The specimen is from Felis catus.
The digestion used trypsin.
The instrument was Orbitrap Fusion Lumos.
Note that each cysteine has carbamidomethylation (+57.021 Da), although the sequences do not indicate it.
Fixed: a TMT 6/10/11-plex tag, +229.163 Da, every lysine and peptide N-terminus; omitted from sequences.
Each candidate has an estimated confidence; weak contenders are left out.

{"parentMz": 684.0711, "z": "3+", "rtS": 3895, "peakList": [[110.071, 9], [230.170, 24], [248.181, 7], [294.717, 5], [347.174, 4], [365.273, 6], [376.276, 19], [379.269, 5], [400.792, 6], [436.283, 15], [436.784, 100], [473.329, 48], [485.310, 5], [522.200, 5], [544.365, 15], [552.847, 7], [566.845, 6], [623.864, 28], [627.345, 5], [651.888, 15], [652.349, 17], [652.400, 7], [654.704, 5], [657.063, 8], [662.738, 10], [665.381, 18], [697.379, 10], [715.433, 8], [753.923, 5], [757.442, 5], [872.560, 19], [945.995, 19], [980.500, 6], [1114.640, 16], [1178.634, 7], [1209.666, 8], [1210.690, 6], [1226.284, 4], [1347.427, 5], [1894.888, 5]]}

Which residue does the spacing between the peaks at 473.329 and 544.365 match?
The spacing of 71.036 matches alanine (A), whose residue mass is 71.037.

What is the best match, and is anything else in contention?
1) KGLDPYNM[Oxidation]LAPK (prob. 99%)

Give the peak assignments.
230.170	cleaved tag
376.276	y1
379.269	b3²⁺
436.784	b4²⁺
473.329	y2
485.310	b5²⁺
522.200	internal PYNM[Oxidation]
544.365	y3
566.845	b6²⁺
623.864	b7²⁺
662.738	p-CH4SO³⁺
697.379	b8²⁺
753.923	b9²⁺
872.560	b4
1114.640	y8-CH4SO
1178.634	y8

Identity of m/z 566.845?
Peak m/z 566.845 -> b6²⁺: the first 6 residues (KGLDPY), charge 2+.

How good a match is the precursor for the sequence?
Expected m/z 684.0706; deviation +0.7 ppm.

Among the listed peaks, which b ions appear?
b3, b4, b5, b6, b7, b8 and b9.